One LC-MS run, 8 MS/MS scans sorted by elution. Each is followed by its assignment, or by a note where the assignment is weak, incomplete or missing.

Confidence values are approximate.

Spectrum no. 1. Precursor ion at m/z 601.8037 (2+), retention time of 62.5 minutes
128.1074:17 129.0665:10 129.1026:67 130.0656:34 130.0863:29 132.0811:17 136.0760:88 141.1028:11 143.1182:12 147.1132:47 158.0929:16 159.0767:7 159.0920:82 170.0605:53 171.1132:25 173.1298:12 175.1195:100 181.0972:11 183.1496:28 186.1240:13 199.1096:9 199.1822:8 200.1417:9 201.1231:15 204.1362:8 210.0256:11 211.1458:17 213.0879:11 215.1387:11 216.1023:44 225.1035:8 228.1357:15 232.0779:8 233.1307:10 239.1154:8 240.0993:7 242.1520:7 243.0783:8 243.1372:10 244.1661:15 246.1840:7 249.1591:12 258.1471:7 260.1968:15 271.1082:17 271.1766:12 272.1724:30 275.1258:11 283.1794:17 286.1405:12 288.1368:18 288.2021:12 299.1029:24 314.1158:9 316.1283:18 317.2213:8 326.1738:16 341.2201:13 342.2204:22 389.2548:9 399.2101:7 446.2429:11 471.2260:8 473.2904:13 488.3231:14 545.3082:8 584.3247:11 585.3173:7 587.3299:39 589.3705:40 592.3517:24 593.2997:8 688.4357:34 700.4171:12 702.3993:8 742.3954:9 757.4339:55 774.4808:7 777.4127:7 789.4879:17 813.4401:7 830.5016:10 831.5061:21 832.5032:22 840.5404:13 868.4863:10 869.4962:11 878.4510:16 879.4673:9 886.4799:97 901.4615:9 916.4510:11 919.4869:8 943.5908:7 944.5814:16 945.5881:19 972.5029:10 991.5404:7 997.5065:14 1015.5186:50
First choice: WEEGINANLR with an M+1 precursor - firm, 99%
Bond coverage: 8 of 9
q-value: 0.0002
Organism: Bombyx mori
Observed mass: 1201.593 Da (M+1 peak)
Annotated peaks: 175.1195 y1, 288.2021 y2, 473.2904 y4, 587.3299 y5, 700.4171 y6, 757.4339 y7, 886.4799 y8, 1015.5186 y9, 316.1283 b2, 158.0929 y1-NH3, 271.1766 y2-NH3, 997.5065 y9-H2O, 288.1368 a2, 159.0920 immonium W

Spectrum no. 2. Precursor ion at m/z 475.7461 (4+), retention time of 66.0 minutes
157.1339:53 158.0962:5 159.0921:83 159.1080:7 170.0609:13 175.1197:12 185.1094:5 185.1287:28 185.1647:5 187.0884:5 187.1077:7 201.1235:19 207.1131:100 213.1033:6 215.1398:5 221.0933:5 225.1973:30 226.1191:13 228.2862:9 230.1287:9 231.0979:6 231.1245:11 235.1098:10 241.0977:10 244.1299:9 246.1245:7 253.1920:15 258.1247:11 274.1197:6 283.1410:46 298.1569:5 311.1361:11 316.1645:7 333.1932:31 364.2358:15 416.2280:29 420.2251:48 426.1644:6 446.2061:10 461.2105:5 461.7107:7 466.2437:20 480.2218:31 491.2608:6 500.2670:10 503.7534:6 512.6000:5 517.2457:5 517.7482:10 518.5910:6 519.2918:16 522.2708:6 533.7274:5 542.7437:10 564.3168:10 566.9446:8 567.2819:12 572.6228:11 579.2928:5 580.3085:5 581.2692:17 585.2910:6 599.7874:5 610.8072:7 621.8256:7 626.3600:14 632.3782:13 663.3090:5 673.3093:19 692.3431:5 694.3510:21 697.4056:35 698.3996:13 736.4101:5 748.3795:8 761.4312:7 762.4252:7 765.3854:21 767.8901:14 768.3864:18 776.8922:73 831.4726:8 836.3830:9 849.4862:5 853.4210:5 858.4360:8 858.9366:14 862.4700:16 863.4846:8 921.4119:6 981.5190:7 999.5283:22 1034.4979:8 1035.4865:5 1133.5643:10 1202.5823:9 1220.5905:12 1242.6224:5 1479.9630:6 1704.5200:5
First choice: IAYGD(-h2o)GVDKHTELVSWK - fair, 75%; else IAYGDGVD(-h2o)KHTELVSWK - speculative, 10%
The fragments leave the site open.
Observed mass: 1898.955 Da
Annotated peaks for the leading candidate: 333.1932 y2, 420.2251 y3, 519.2918 y4, 632.3782 y5, 862.4700 y7, 999.5283 y8, 500.2670 y8(2+), 564.3168 y9(2+), 621.8256 y10(2+), 748.3795 y13(2+), 776.8922 y14(2+), 572.6228 y15(3+), 185.1287 b2, 585.2910 b16(3+), 316.1645 y2-NH3, 981.5190 y8-H2O, 491.2608 y8-H2O(2+), 767.8901 y14-H2O(2+), 768.3864 y14-NH3(2+), 157.1339 a2, 311.1361 int(GD(-h2o)GV), 159.0921 immonium W

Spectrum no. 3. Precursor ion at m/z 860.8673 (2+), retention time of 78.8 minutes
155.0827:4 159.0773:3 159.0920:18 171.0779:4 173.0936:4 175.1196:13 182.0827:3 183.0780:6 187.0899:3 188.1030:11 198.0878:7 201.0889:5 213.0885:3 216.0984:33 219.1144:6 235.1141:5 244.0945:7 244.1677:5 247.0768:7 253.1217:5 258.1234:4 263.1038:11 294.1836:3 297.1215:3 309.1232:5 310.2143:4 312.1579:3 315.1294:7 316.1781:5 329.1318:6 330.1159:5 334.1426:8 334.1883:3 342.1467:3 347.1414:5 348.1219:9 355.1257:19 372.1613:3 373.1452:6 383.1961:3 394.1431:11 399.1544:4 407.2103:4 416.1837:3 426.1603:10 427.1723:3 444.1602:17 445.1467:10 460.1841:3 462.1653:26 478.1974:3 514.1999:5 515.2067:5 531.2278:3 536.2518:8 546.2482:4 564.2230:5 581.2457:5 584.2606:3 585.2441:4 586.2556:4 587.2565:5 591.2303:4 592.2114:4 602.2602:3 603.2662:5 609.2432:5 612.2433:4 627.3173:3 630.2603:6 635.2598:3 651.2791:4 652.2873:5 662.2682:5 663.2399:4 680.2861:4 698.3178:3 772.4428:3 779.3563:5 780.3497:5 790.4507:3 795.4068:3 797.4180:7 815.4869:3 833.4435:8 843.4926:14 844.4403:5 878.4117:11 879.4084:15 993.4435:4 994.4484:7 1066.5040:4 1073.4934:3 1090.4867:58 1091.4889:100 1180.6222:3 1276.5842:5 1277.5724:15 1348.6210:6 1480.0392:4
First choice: EAGDAWPDVQDEMTR with an M+1 precursor - firm, 98%
Bond coverage: 11 of 14
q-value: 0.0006
Observed mass: 1719.720 Da (M+1 peak)
Annotated peaks: 175.1196 y1, 407.2103 y3, 536.2518 y4, 651.2791 y5, 779.3563 y6, 878.4117 y7, 993.4435 y8, 1090.4867 y9, 1276.5842 y10, 201.0889 b2, 373.1452 b4, 630.2603 b6, 183.0780 b2-H2O, 355.1257 b4-H2O, 426.1603 b5-H2O, 612.2433 b6-H2O, 173.0936 a2, 602.2602 a6, 244.0945 int(AGD), 312.1579 int(PDV), 159.0920 immonium W, 603.2662 a6 13C, 652.2873 y5 13C, 879.4084 y7 13C, 994.4484 y8 13C, 1091.4889 y9 13C

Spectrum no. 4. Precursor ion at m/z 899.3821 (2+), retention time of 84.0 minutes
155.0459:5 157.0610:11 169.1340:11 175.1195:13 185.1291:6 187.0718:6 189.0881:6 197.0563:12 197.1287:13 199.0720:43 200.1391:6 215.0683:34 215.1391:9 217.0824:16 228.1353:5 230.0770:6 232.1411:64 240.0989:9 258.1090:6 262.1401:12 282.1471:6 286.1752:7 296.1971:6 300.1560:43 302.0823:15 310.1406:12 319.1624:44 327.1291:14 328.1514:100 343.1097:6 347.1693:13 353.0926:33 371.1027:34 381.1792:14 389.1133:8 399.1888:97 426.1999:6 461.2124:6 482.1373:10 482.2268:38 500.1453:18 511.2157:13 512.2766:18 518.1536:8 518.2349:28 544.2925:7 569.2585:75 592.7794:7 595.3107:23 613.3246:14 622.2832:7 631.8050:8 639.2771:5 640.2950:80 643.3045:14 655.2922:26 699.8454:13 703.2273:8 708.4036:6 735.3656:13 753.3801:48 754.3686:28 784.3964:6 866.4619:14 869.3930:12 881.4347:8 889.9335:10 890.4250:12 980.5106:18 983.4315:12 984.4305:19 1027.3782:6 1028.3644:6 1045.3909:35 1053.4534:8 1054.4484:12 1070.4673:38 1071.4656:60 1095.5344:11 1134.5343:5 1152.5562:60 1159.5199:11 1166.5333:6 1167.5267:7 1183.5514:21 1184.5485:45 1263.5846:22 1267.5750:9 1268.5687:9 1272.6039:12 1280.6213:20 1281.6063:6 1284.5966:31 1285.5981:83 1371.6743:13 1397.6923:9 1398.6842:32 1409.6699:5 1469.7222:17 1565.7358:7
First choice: C(pyrocam)ASSEQGDNLLASYGDK - fair, 70%
Observed mass: 1796.750 Da
Annotated peaks: 262.1401 y2, 319.1624 y3, 482.2268 y4, 569.2585 y5, 640.2950 y6, 753.3801 y7, 866.4619 y8, 980.5106 y9, 1095.5344 y10, 1152.5562 y11, 1280.6213 y12, 1409.6699 y13, 302.0823 b3, 389.1133 b4, 518.1536 b5, 1045.3909 b10, 622.2832 y6-H2O, 735.3656 y7-H2O, 1263.5846 y12-NH3, 631.8050 y12-H2O(2+), 371.1027 b4-H2O, 500.1453 b5-H2O, 1027.3782 b10-H2O, 1028.3644 b10-NH3

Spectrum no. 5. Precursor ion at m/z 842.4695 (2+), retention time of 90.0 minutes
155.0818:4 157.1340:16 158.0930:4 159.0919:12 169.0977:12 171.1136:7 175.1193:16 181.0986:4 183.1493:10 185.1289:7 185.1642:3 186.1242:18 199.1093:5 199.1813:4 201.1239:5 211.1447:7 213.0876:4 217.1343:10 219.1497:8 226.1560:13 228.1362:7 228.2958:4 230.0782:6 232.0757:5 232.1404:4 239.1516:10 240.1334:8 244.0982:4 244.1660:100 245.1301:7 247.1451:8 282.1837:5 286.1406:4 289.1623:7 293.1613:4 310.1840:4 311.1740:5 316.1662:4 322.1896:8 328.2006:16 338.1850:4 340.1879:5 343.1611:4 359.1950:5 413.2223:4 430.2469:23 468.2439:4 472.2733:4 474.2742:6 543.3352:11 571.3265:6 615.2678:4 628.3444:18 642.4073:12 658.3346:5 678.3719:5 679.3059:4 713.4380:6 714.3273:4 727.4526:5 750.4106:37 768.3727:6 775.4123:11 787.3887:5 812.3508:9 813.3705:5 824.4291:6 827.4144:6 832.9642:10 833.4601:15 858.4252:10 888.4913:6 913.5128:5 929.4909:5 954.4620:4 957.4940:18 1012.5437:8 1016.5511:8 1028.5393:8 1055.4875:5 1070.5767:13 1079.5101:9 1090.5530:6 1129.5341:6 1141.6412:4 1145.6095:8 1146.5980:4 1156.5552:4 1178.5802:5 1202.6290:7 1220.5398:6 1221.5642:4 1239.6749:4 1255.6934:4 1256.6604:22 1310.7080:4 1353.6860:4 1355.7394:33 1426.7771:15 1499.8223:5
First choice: QKAPLEQIFGPEIGR with an M+1 precursor - firm, 99%
Bond coverage: 11 of 14
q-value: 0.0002
Observed mass: 1682.924 Da (M+1 peak)
Annotated peaks: 175.1193 y1, 232.1404 y2, 474.2742 y4, 571.3265 y5, 628.3444 y6, 775.4123 y7, 888.4913 y8, 1016.5511 y9, 1145.6095 y10, 1355.7394 y12, 678.3719 y12(2+), 1426.7771 y13, 328.2006 b3, 158.0930 y1-NH3, 239.1516 b2-H2O, 240.1334 b2-NH3, 310.1840 b3-H2O, 311.1740 b3-NH3, 832.9642 precursor-H2O(2+), 833.4601 precursor-NH3(2+), 282.1837 int(APL), 340.1879 int(PLE), 468.2439 int(PLEQ)

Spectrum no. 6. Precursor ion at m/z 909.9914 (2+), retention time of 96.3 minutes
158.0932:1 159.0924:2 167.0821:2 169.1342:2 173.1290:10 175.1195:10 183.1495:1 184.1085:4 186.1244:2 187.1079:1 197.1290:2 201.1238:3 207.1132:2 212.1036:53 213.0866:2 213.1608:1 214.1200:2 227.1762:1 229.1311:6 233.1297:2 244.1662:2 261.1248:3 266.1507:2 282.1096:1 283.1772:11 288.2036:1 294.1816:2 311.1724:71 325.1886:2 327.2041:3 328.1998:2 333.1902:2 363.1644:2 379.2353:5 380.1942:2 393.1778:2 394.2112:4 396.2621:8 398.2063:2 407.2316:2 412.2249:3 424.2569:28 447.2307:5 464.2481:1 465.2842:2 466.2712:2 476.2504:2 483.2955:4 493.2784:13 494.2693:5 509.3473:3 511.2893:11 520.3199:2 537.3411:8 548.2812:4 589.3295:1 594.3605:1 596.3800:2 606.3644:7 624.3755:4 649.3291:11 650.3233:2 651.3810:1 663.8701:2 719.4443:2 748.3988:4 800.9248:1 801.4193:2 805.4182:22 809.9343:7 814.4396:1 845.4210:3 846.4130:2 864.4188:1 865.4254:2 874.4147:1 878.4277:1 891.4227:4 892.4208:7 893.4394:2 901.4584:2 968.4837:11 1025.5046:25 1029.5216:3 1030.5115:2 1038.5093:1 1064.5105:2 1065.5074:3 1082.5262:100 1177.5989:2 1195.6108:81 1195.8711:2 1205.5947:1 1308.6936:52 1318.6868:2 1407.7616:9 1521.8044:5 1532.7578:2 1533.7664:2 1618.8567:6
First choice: SLPNVILGGYGVTTGGSAR - firm, 99%
Precursor error: +2.6 ppm
Bond coverage: 15 of 18
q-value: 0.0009
Observed mass: 1817.968 Da
Annotated peaks: 175.1195 y1, 333.1902 y3, 447.2307 y5, 548.2812 y6, 649.3291 y7, 748.3988 y8, 805.4182 y9, 968.4837 y10, 1025.5046 y11, 1082.5262 y12, 1195.6108 y13, 1308.6936 y14, 1407.7616 y15, 1521.8044 y16, 1618.8567 y17, 809.9343 y17(2+), 201.1238 b2, 412.2249 b4, 511.2893 b5, 624.3755 b6, 158.0932 y1-NH3, 229.1311 y2-NH3, 1064.5105 y12-H2O, 1065.5074 y12-NH3, 1177.5989 y13-H2O, 800.9248 y17-H2O(2+), 801.4193 y17-NH3(2+), 394.2112 b4-H2O, 493.2784 b5-H2O, 606.3644 b6-H2O, 719.4443 b7-H2O, 173.1290 a2, 483.2955 a5, 596.3800 a6, 184.1085 int(PN-CO), 186.1244 int(NV-CO), 212.1036 int(PN), 213.1608 int(VI), 214.1200 int(NV), 227.1762 int(IL), 311.1724 int(PNV), 325.1886 int(LPN), 327.2041 int(NVI), 424.2569 int(LPNV), 537.3411 int(PNVIL), 594.3605 int(PNVILG)

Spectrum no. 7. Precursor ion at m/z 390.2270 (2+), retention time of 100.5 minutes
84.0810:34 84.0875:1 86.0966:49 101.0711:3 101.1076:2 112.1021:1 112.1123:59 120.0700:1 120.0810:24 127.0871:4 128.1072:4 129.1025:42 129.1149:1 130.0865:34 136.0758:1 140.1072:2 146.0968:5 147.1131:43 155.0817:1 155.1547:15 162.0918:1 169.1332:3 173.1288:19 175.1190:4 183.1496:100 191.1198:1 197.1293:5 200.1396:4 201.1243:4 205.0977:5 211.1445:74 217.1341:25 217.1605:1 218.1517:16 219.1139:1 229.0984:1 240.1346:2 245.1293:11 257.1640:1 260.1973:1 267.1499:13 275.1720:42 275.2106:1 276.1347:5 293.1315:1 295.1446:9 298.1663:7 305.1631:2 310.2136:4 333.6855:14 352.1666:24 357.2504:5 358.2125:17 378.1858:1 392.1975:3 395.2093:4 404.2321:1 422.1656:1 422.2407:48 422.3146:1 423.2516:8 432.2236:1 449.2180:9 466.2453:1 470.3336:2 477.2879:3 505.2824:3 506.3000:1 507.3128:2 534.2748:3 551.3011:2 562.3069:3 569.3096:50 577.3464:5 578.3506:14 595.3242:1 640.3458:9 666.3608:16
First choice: (+26)-LAFFGAK - good, 90%
Precursor error: +2.2 ppm
Bond coverage: 6 of 6
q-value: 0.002
Organism: Bombyx mori
Observed mass: 778.439 Da
Annotated peaks: 147.1131 y1, 218.1517 y2, 275.1720 y3, 422.2407 y4, 569.3096 y5, 640.3458 y6, 140.1072 b1, 211.1445 b2, 358.2125 b3, 505.2824 b4, 562.3069 b5, 129.1025 y1-H2O, 130.0865 y1-NH3, 200.1396 y2-H2O, 201.1243 y2-NH3, 404.2321 y4-H2O, 112.1123 a1, 183.1496 a2, 477.2879 a4, 191.1198 int(AF-CO), 205.0977 int(FG), 219.1139 int(AF), 267.1499 int(FF-CO), 276.1347 int(FGA), 295.1446 int(FF), 352.1666 int(FFG), 84.0810 immonium K-NH3, 86.0966 immonium L/I, 101.1076 immonium K, 120.0810 immonium F

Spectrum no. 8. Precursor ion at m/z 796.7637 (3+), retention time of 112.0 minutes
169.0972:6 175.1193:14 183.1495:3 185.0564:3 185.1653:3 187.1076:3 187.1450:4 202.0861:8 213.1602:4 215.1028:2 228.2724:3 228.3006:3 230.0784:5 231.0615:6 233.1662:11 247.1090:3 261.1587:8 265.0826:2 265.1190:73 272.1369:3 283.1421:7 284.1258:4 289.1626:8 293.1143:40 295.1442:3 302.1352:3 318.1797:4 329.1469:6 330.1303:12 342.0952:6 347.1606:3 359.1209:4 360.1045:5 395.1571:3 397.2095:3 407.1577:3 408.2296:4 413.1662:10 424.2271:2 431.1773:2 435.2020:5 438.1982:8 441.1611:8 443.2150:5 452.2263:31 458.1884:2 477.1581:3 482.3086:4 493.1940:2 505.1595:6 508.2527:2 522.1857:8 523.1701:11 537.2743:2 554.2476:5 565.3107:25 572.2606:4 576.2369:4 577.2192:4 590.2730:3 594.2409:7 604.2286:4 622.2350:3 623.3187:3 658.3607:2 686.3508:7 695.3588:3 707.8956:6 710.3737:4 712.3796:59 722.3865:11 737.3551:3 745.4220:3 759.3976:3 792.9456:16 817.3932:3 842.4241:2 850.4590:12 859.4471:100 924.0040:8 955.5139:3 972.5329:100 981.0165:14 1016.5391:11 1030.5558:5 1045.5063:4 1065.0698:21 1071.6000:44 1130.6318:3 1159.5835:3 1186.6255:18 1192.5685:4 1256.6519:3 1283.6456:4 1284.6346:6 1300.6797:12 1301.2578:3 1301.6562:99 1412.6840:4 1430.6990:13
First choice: TLEAHAVPGPADVVDAVTNVLGNK with an M+1 precursor - speculative, 25%
Observed mass: 2387.269 Da (M+1 peak)
Annotated peaks: 261.1587 y2, 318.1797 y3, 745.4220 y7, 1030.5558 y10, 565.3107 y11(2+), 707.8956 y14(2+), 623.3187 b6, 722.3865 b7, 1159.5835 b12, 397.2095 b4-H2O, 955.5139 b10-H2O, 187.1450 a2

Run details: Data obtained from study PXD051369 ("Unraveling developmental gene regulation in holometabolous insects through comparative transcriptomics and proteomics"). The sample under study is from Bombyx mori. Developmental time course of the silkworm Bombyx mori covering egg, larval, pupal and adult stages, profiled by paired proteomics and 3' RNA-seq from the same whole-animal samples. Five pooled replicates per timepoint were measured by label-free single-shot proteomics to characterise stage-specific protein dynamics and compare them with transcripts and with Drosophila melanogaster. Experimental condition: material: whole animal; time: pupa, day 3 post-pupation; stage: pupa. The proteins underwent trypsin digestion. The peptide ions were fragmented by HCD; the mass spectrometer was Orbitrap Exploris 480.